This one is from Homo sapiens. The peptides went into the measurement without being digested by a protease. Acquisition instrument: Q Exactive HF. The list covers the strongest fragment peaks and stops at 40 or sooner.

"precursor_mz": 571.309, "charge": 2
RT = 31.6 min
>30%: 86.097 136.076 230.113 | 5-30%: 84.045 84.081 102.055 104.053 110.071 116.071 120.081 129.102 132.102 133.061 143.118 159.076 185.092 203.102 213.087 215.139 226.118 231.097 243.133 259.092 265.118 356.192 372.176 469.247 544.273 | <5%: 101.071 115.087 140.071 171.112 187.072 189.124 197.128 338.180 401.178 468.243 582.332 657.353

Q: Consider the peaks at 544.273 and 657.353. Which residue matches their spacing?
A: The match is leucine or isoleucine (L/I): gap 113.080, residue mass 113.084.

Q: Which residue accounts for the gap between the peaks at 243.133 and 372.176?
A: Observed difference: 129.043. Matching residue: glutamate (E). Residue mass: 129.043.

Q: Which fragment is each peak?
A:
86.097  immonium L/I
215.139  a2+
243.133  b2+
102.055  immonium E
110.071  immonium H
132.102  y1+
372.176  b3+
84.045  immonium E-H2O
356.192  y3+
544.273  y5+
231.097  EE-CO internal
259.092  EE internal
657.353  y6+
338.180  y3-H2O+

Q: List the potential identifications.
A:
1. IEEIISTHSL (99%)

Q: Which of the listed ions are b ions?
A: b2 and b3.